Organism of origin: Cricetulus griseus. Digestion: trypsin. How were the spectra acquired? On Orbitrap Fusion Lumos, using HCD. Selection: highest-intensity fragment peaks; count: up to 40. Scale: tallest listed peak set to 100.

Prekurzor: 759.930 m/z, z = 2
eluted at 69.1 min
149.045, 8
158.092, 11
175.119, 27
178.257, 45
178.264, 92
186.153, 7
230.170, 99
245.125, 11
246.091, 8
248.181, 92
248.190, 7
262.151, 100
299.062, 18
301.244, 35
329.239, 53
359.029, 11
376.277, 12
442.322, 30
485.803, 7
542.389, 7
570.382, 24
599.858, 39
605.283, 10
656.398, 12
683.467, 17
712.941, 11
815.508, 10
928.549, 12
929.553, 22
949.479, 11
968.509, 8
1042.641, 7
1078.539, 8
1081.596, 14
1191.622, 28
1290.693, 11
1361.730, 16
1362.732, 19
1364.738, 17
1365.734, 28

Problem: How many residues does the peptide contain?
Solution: A total of 11 residues.

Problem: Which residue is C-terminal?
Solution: Arginine [R].

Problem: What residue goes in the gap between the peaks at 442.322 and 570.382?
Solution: Taking the difference yields 128.060, in agreement with glutamine (Q), residue mass 128.059.

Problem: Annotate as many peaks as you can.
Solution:
262.151	y2
230.170	cleaved tag
329.239	b1
301.244	a1
442.322	b2
175.119	y1
570.382	b3
683.467	b4
928.549	b6
158.092	y1-NH3
949.479	y8
245.125	y2-NH3
542.389	a3

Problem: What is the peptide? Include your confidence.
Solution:
#1 (tmt)-VLQLMNLTDSR - 0.99

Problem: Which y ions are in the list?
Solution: y1, y2 and y8.

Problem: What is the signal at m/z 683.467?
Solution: The ion at m/z 683.467 is b4, corresponding to the first 4 residues (VLQL), charge 1+.